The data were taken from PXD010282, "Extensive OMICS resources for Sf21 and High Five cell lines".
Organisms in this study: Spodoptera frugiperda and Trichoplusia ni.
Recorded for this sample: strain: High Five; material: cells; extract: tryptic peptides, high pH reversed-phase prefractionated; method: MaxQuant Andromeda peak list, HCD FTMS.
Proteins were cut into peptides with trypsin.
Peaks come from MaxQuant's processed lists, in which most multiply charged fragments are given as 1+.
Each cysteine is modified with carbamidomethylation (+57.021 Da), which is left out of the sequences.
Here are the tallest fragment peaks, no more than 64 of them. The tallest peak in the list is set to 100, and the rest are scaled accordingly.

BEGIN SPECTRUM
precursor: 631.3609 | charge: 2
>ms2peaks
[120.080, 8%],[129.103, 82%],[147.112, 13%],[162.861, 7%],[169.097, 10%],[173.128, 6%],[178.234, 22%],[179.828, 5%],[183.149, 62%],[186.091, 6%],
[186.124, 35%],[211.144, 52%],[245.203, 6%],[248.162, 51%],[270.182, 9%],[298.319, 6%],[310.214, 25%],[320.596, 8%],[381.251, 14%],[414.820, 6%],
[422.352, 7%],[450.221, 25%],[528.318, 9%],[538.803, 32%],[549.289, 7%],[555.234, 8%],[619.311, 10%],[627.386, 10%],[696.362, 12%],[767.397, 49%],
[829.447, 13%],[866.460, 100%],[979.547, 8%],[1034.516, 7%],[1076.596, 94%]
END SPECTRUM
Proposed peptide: GKPIVAFVSN(+0.98)TK (0.98)
Modified residues: deamidation on N10
Calculated monoisotopic mass: 1260.7078 Da
Explained intensity: 85%
Source protein: Uncharacterized protein LOC113494683 (LOC113494683, A0A7E5VKR0)
Residues: 394-405
Organism: Trichoplusia ni
Order not fixed by the main ion series: G1-K2, S9-N10
Peak labels:
- 147.11: y1+
- 248.16: y2+
- 450.22: y4+
- 549.29: y5+
- 696.36: y6+
- 767.40: y7+
- 866.46: y8+
- 979.55: y9+
- 1076.60: y10+
- 538.80: y10++
- 186.12: b2+
- 129.10: y1-H2O+
- 169.10: b2-NH3+
- 183.15: int. PI-CO
- 211.14: int. PI
- 310.21: int. PIV
- 381.25: int. PIVA
- 528.32: int. PIVAF
- 627.39: int. PIVAFV
- 120.08: imm. F